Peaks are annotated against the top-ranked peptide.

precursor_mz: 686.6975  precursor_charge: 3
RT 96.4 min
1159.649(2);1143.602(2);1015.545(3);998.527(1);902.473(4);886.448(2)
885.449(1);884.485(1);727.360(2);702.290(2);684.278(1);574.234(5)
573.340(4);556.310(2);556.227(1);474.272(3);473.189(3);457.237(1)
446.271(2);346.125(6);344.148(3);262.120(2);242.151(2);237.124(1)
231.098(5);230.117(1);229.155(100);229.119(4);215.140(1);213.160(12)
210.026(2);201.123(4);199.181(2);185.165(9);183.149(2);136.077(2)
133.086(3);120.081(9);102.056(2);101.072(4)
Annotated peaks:
| m/z | ion |
|---|---|
| 229.16 | y2 |
| 213.16 | b2 |
| 474.27 | b4 |
| 573.34 | b5 |
| 902.47 | b8 |
| 556.31 | b5-NH3 |
| 885.45 | b8-NH3 |
| 998.53 | b9-NH3 |
| 185.17 | a2 |
| 201.12 | DI-CO internal |
| 229.12 | DI internal |
| 231.10 | TE internal |
| 242.15 | QL internal |
| 262.12 | FN internal |
| 344.15 | DID internal |
| 346.13 | TED internal |
| 473.19 | EDID internal |
| 101.07 | imm Q |
| 102.06 | imm E |
| 120.08 | imm F |
| 886.45 | b8-NH3 iso1 |
Top candidate: VLFNVNSQLQTEDIDIPL (confidence 90%)
Molecular formula: C92H148N22O31
Mass error: +1.3 ppm
Bond coverage: 5 of 17
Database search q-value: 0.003
From protein: F-ATPase gamma subunit (Mp_5g19870, A0AAF6BK76)
Precursor neutral mass: 2057.071 Da

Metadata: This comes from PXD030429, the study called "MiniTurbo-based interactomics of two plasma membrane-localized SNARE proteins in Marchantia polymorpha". The sample under study is from Marchantia polymorpha. Protease used: trypsin. Tandem mass spectra were obtained on Q Exactive by means of HCD fragmentation.